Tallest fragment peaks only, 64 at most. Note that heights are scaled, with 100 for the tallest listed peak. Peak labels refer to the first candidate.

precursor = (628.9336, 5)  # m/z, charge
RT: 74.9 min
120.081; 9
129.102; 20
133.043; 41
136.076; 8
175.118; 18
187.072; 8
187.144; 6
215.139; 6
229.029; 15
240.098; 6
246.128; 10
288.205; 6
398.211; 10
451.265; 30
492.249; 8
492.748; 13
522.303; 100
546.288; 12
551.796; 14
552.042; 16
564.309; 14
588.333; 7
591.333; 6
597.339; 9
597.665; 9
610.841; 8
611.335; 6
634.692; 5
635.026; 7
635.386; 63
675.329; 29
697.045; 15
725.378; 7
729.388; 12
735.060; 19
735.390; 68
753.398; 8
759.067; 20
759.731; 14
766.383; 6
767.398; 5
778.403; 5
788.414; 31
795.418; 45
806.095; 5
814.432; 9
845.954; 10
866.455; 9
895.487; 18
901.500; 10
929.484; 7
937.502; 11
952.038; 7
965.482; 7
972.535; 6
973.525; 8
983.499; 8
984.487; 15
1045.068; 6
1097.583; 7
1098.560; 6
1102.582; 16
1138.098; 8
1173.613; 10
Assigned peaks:
ion	m/z
imm. C(cam)	133.043
imm. Y	136.076
y1	175.118
internal GE	187.072
internal TI-CO	187.144
internal TI	215.139
y2	288.205
y6^2	398.211
y3	451.265
y4	522.303
b15^3	564.309
b16^3	597.339
b11^2	610.841
b17^3	635.026
y5	635.386
b19^3	697.045
b20^3	735.390
b21^3	759.067
y6-NH3	778.403
y6	795.418
b15^2	845.954
y7	866.455
b16^2	895.487
y8	937.502
b17^2	952.038
b19^2	1045.068
b20^2	1102.582
b21^2	1138.098
b22^2	1173.613
Putative IDs:
  N[+0.9840]SKPIHTTILNPHVHVIGEDAAC[+57.0215]IAYIR [60%]
  NSKPIHTTILN[+0.9840]PHVHVIGEDAAC[+57.0215]IAYIR [25%]
Neutral mass: 3139.632 Da

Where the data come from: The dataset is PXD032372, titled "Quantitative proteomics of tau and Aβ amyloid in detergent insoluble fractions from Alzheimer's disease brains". Sample: Homo sapiens. Sample details: material: frontal cortex; clinical group: Alzheimer's disease. Proteolytic enzyme: trypsin. Acquisition: HCD on Orbitrap Eclipse.